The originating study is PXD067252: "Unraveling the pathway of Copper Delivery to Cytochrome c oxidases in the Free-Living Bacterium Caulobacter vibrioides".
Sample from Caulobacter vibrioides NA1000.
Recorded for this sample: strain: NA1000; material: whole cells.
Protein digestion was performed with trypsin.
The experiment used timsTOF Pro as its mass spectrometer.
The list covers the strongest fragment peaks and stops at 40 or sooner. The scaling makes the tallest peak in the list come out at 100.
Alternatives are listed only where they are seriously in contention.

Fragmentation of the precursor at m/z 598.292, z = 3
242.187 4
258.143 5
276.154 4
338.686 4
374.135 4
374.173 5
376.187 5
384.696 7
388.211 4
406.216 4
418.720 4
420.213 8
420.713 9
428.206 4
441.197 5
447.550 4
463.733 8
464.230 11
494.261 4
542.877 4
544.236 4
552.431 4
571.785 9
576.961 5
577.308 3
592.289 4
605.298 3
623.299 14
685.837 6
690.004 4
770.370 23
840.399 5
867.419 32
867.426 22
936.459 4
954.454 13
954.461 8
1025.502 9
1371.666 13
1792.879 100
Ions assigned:
- y2, 276.154
- y4, 494.261
- y5, 623.299
- y6, 770.370
- y7, 867.426
- y8, 954.454
- y9, 1025.502
- y15²⁺, 840.399
- b2, 242.187
- b7²⁺, 384.696
- b8²⁺, 420.213
- b9²⁺, 463.733
- b13²⁺, 685.837
- y2-H2O, 258.143
- y5-H2O, 605.298
- y8-H2O, 936.459
- b7-NH3²⁺, 376.187
- parent-CH4SO³⁺, 576.961
- parent-H2O³⁺, 592.289
- parent, 1792.879
- PFE internal, 374.173
Possible peptides: {"IKHM[+15.9949]QGGASPFEAFEK": 0.95}
Calculated mass: 1791.8614 Da
Bond coverage: 10 of 15
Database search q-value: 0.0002
Source protein: Signal peptide peptidase A (sppA, A0A0H3C8B4)
Location: 527-542
Organism: Caulobacter vibrioides